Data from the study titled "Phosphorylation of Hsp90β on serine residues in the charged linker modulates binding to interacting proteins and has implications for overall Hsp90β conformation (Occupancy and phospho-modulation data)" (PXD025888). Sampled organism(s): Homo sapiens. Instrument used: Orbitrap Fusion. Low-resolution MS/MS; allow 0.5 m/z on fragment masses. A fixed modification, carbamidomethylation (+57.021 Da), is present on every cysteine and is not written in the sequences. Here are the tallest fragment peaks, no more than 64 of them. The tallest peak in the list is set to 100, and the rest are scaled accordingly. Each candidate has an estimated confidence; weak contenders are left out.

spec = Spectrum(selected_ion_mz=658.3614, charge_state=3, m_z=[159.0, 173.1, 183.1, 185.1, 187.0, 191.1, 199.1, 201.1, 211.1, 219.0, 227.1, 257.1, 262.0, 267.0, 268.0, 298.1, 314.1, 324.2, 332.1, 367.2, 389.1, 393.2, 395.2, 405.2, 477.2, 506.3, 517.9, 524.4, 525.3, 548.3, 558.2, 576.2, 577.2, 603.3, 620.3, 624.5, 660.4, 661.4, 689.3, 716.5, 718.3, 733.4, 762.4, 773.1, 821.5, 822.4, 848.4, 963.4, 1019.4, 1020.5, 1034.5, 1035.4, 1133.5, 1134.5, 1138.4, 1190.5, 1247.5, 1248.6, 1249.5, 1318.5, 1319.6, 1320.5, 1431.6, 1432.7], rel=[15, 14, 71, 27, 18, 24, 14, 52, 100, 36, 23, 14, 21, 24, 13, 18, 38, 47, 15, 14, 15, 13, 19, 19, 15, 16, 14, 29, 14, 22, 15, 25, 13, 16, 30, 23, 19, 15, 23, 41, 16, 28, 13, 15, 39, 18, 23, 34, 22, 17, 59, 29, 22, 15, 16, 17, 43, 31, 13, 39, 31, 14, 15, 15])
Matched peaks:
  405.2 y3
  506.3 y4
  620.3 y5
  733.4 y6
  367.2 y6^2
  848.4 y7
  963.4 y8
  1034.5 y9
  517.9 y9^2
  1133.5 y10
  1190.5 y11
  1247.5 y12
  624.5 y12^2
  1318.5 y13
  1431.6 y14
  716.5 y14^2
  773.1 y15^2
  821.5 y16^2
  219.0 b2
  332.1 b3
  603.3 y5-NH3
  558.2 y10-H2O^2
  201.1 b2-H2O
  314.1 b3-H2O
  191.1 a2
  1035.4 y9 M+1
  1134.5 y10 M+1
  1248.6 y12 M+1
  1319.6 y13 M+1
  1432.7 y14 M+1
Match: MSLPLLAGGVADDINTNK(+8.01)K(+8.01)
Conf.: 99%
Other contenders: none
Mods: a heavy SILAC label on K18 and a heavy SILAC label on K19; Calculated mass: 1972.0634 Da; Error: -0.5 ppm; Bond coverage: 15 of 18; Protein: Disks large-associated protein 5 (DLGAP5, Q15398); Residues: 724-742; Observed mass: 1972.062 Da